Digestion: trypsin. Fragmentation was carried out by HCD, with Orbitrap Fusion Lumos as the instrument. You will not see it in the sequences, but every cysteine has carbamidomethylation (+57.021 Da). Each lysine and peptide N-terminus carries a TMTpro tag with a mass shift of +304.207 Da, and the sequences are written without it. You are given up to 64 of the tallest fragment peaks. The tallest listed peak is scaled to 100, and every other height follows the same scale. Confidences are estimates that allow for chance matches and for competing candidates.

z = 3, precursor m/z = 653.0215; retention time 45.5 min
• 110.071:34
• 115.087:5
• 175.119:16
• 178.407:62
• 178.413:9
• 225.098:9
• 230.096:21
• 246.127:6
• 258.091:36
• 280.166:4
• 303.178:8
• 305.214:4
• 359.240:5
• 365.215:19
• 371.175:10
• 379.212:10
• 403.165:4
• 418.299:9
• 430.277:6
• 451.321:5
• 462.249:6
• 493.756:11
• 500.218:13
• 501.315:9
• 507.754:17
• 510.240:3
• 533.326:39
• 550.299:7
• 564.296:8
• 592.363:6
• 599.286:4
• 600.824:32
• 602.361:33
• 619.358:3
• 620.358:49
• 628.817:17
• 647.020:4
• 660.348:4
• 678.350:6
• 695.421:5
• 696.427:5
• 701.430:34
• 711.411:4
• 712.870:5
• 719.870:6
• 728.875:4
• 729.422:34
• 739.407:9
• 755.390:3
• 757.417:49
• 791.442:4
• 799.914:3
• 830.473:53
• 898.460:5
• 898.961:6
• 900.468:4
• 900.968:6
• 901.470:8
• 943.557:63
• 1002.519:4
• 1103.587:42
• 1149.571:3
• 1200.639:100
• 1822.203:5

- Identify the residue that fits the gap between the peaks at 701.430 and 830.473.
  Gap 129.043: glutamate (E), residue mass 129.043.

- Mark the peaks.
  175.119 y1 +R | 359.240 y3 +AL | 430.277 y4 +A | 501.315 y5 +A | 602.361 y6 +T | 701.430 y7 +V | 830.473 y8 +E | 943.557 y9 +L | 1103.587 y10 +C | 1200.639 y11 +P | 600.824 y11^2 | 712.870 y13^2 +SH | 418.299 b1 +L | 533.326 b2 +D | 620.358 b3 +S | 757.417 b4 +H | 379.212 b4^2 | 507.754 b6^2 +PC | 564.296 b7^2 +L | 628.817 b8^2 +E | 678.350 b9^2 +V | 728.875 b10^2 +T | 799.914 b12^2 +AA | 660.348 y12-H2O^2 | 739.407 b4-H2O | 719.870 b10-H2O^2 | 755.390 b11-H2O^2 | 592.363 a3 | 729.422 a4 | 647.020 p-H2O^3 | 225.098 internal SH | 230.096 internal PC-CO | 258.091 internal PC | 371.175 internal PCL | 403.165 internal CLE | 500.218 internal PCLE | 599.286 internal PCLEV | 110.071 imm H | 305.214 tag ion

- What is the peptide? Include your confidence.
  - LDSHPCLEVTAAALR (confidence 99%)

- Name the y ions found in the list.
  y1, y3, y4, y5, y6, y7, y8, y9, y10, y11 and y13.

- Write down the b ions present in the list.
  b1, b2, b3, b4, b6, b7, b8, b9, b10 and b12.

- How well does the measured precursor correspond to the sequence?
  Referenced to the computed m/z of 653.0214, the error is +0.2 ppm.